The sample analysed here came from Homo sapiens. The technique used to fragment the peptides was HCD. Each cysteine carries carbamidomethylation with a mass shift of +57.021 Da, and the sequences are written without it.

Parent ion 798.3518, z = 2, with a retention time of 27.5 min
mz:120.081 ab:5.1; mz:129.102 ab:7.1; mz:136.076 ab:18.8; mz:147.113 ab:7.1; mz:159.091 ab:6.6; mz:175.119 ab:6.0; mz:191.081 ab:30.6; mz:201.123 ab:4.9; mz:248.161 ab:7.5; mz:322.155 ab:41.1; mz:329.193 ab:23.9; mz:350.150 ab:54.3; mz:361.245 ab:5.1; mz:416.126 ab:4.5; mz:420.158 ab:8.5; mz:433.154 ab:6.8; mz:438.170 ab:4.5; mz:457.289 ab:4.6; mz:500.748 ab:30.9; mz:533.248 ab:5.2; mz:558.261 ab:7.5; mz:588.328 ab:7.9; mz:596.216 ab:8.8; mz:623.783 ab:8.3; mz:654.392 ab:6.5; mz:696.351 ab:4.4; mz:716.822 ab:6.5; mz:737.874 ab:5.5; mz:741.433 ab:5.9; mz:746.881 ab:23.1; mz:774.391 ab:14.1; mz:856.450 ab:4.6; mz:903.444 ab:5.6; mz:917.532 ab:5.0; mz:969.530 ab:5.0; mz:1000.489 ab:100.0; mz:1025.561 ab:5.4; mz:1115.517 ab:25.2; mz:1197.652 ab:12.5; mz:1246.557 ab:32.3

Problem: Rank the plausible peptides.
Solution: YWMDPEGEMKPGR
Est. probability: 99%

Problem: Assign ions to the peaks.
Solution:
136.076	immonium Y
159.091	immonium W
175.119	y1
322.155	a2
329.193	y3
350.150	b2
433.154	int. WMD
457.289	y4
500.748	y9^2+
558.261	y10^2+
588.328	y5
596.216	b4
623.783	y11^2+
716.822	y12^2+
774.391	y7
903.444	y8
1000.489	y9
1115.517	y10
1246.557	y11

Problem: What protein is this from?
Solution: Activated RNA polymerase II transcriptional coactivator p15 (SUB1, P53999), residues 88 to 100.

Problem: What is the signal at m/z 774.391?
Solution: Assignment for m/z 774.391: y7, i.e. the last 7 residues (GEMKPGR), charge 1+.

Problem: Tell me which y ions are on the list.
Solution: y1, y3, y4, y5, y7, y8, y9, y10, y11 and y12.